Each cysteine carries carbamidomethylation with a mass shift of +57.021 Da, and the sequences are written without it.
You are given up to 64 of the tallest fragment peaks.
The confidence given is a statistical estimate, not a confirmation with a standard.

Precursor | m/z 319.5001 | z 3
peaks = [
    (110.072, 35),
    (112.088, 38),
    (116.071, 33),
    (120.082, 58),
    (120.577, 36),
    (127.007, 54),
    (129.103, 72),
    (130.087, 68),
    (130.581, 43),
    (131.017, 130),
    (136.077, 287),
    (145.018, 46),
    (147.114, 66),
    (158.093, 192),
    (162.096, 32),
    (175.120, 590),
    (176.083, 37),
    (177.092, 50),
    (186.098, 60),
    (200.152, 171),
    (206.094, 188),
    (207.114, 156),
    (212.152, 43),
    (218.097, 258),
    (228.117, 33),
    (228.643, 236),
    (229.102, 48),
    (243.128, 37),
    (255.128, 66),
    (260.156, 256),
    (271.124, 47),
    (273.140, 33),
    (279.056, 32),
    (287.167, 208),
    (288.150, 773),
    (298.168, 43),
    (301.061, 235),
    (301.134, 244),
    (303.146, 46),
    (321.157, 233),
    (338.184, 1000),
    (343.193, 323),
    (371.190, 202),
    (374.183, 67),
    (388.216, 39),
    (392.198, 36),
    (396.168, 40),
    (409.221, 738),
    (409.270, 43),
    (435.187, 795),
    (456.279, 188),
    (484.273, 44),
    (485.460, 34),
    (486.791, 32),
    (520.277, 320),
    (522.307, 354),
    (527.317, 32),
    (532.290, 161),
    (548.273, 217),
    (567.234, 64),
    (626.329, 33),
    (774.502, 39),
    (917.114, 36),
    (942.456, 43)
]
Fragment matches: 175.12: y1; 338.18: y2; 409.22: y3; 522.31: y4; 288.15: b2; 435.19: b3; 218.10: b3++; 548.27: b4; 158.09: y1-NH3; 321.16: y2-NH3; 392.20: y3-NH3; 271.12: b2-NH3; 371.19: b3-CH4SO; 484.27: b4-CH4SO; 260.16: a2; 520.28: a4; 298.17: parent-CH4SO+++; 112.09: R-NH3 immonium; 136.08: Y immonium
Top candidate: RMM(ox)LAYR
Confidence: 98%
Modified residues: oxidation on M3 | Formula: C40H69N13O10S2 | Theoretical neutral mass: 955.4732 Da | Mass error: +5.5 ppm | Bond coverage: 5 of 6 | Taxon: Homo sapiens | Measured neutral mass: 955.478 Da | Residues whose order the peaks leave open: R1-M2

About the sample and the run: Species sampled: Homo sapiens. Proteins were proteolysed with trypsin. MS/MS fragmentation: HCD.